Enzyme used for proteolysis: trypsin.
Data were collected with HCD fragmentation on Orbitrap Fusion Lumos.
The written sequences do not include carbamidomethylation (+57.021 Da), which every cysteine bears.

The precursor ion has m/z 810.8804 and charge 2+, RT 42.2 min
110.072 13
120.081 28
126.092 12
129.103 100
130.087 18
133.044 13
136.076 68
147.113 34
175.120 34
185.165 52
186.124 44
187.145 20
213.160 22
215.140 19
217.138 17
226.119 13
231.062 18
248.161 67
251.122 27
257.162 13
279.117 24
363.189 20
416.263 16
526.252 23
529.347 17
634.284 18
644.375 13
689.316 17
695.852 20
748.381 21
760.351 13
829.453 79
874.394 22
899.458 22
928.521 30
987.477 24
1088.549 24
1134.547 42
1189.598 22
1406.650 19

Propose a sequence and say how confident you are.
DDAGKFLNAYYESK [almost certain]

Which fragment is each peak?
147.113 y1, 363.189 y3, 526.252 y4, 689.316 y5, 760.351 y6, 874.394 y7, 987.477 y8, 1134.547 y9, 695.852 y12^2+, 231.062 b2, 634.284 b6, 129.103 y1-H2O, 130.087 y1-NH3, 257.162 internal AGK, 120.081 F immonium, 136.076 Y immonium